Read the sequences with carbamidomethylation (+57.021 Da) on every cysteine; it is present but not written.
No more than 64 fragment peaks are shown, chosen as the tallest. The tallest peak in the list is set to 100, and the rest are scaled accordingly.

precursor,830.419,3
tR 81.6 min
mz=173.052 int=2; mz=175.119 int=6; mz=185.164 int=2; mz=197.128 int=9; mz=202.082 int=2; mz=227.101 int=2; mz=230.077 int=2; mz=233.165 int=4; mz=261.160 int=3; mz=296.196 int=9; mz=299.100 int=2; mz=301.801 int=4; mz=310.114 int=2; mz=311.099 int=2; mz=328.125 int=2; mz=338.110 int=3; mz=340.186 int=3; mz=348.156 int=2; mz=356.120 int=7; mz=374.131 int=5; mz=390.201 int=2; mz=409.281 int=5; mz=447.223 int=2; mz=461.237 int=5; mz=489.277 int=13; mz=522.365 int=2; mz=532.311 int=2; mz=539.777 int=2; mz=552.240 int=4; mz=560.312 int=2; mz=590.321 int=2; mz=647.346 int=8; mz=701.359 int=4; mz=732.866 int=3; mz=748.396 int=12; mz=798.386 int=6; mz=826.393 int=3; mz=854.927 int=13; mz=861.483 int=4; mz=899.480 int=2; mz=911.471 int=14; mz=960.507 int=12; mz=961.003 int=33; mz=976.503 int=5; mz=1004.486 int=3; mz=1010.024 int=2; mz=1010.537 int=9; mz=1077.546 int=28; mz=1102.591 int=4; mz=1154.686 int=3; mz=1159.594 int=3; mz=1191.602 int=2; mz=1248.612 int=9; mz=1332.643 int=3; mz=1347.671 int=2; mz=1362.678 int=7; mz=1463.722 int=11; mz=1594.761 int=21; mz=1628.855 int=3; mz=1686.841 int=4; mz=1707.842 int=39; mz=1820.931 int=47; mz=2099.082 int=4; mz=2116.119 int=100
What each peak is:
ion	m/z
y1+ +R	175.119
y4+ +NTV	489.277
y6+ +PD	701.359
y9+ +GYR	1077.546
y12+ +GLD	1362.678
y13+ +T	1463.722
y14+ +M	1594.761
y15+ +L	1707.842
y16+ +I	1820.931
y17++ +V	960.507
y19+ +PV	2116.119
b3+ +GDG	230.077
b5+ +GS	374.131
y19-NH3+	2099.082
b5-H2O+	356.120
b7-H2O+	552.240
a3+	202.082
int. PV	197.128
int. PVV	296.196
int. PVVI	409.281
int. PVVIL	522.365
Peptide candidates:
1. GDGGSPVVILMTGLDGYRPDNTVR: 0.99
PTMs: none | Chemical formula: C106H173N31O36S | Backbone bonds with an ion: 12 of 23 | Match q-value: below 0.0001 | Protein match: Pigment biosynthesis protein Ayg1 (SMACR_06814, A0A8S8ZN73) | Protein positions: 231-254 | Protein's organism: Sordaria macrospora | Precursor neutral mass: 2488.235 Da | Stretches of unproven order: G1-G3, G4-S5, P6-V7, G13-D15, G16-R18, P19-D20, N21-V23

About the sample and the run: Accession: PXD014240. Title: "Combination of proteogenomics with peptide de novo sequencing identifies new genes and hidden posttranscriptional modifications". Sample from Sordaria macrospora. Recorded for this sample: strain: R19027 (wild type); genotype: wild type; genome: PRJNA391581; material: mycelium; time: 7 days; medium: BMM liquid medium; method: trypsin digestion, pH 8. Peptides were produced with trypsin as the protease.